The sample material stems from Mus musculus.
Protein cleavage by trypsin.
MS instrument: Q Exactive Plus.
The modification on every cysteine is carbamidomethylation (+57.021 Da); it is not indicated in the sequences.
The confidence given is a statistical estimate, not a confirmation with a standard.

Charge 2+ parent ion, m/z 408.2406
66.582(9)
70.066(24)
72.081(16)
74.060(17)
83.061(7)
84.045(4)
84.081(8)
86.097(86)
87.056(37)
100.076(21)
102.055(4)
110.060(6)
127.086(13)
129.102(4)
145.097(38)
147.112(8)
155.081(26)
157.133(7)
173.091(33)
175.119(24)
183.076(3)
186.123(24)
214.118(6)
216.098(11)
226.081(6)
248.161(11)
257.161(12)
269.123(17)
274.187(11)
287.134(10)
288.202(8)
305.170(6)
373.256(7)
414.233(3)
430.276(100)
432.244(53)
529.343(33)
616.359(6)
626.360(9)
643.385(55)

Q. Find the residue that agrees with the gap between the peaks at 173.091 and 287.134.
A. Here the gap is 114.043, a match for asparagine (N) with its residue mass of 114.043.

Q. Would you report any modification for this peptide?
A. No, none to report.

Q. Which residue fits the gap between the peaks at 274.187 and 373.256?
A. Spacing 99.069 -> valine (V), residue mass 99.068.

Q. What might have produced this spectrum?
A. {"ATNVGVVR": "secure"}

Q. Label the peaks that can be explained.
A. Imm-V 72.08, Imm-T 74.06, Imm-N 87.06, a(2) 145.10, b(2)-H2O 155.08, b(2) 173.09, y(1) 175.12, int. NV-CO 186.12, int. NV 214.12, int. TN 216.10, y(2)-NH3 257.16, b(3)-H2O 269.12, y(2) 274.19, b(3) 287.13, y(3) 373.26, y(4) 430.28, y(5) 529.34, y(6)-NH3 626.36, y(6) 643.39

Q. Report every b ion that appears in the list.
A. b2 and b3.

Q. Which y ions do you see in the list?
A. y1, y2, y3, y4, y5 and y6.